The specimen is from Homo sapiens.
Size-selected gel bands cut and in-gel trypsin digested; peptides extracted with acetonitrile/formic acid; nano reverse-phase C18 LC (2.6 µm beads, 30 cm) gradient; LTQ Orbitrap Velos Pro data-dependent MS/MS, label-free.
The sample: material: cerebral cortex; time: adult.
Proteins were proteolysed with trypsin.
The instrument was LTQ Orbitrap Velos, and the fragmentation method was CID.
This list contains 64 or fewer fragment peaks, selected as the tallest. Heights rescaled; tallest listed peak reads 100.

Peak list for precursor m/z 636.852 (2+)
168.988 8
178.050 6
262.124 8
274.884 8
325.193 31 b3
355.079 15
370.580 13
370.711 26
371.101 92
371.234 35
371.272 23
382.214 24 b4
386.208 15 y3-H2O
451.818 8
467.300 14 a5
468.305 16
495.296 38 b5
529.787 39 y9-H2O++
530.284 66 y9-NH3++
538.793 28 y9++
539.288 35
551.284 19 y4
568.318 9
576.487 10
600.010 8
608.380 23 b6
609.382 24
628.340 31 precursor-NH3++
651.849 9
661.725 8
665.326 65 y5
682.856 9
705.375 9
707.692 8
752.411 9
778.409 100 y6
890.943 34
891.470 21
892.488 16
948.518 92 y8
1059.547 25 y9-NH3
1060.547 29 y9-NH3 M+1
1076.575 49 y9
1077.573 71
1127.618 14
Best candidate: PVQGIINFEQK - almost certain, 99%
Molecular formula: C58H93N15O17
Share of listed intensity explained: 55%
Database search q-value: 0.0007
From protein: Superoxide dismutase [Cu-Zn] (SOD1, P00441)
Residues: 14-24
Organism: Homo sapiens
Measured neutral mass: 1271.689 Da
Peptide ends: one end was not made by the enzyme